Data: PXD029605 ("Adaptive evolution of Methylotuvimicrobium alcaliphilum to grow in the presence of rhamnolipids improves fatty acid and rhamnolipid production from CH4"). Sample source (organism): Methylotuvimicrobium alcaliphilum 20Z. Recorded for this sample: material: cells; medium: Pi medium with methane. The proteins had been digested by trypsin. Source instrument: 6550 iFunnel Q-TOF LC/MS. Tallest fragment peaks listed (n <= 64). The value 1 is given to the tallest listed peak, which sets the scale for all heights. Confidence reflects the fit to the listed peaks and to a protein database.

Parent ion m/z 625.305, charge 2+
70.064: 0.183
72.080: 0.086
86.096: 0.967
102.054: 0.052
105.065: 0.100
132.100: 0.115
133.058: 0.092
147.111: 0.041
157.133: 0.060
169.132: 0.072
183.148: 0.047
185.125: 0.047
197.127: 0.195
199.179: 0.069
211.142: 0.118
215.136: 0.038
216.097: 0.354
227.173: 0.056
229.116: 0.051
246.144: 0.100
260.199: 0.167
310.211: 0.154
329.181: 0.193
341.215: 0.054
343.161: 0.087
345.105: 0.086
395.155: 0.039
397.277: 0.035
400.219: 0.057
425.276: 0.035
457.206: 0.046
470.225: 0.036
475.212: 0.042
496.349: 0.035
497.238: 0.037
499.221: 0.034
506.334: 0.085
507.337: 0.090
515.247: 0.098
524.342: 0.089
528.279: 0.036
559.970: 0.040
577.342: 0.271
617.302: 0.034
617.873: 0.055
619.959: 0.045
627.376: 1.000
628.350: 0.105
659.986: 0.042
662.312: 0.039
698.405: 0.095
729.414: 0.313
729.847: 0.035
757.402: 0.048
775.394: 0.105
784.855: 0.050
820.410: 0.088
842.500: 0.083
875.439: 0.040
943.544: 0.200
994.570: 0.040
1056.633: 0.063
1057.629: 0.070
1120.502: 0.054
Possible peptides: {"SQLADFIDNNI": "99%"}
Mods: none | Chemical formula: C54H84N14O20 | Monoisotopic mass: 1248.5986 Da | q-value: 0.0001 | Taxon: Methylotuvimicrobium alcaliphilum
Peak identities:
imm(L/I): 86.096
y1: 132.100
b2: 216.097
y2-NH3: 229.116
y2: 246.144
b3: 329.181
y3-NH3: 343.161
b4: 400.219
y4-H2O: 457.206
y4: 475.212
b5-H2O: 497.238
b5: 515.247
b6: 662.312
b7: 775.394